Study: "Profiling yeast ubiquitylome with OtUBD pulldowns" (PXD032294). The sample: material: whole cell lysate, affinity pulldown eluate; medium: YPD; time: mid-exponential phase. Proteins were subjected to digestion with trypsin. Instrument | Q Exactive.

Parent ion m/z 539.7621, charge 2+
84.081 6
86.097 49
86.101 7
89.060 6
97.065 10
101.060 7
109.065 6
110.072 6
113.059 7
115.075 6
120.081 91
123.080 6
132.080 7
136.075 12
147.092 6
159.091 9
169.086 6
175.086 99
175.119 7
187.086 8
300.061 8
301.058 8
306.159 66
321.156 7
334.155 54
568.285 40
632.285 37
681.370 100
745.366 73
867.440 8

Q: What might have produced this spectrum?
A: FWIFM(ox)YR, very likely

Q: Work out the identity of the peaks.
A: 86.10 = immonium L/I, 120.08 = immonium F, 136.08 = immonium Y, 159.09 = immonium W, 175.12 = y1, 306.16 = a2, 321.16 = y2-NH3, 334.16 = b2, 568.29 = y4-CH4SO, 632.29 = y4, 681.37 = y5-CH4SO, 745.37 = y5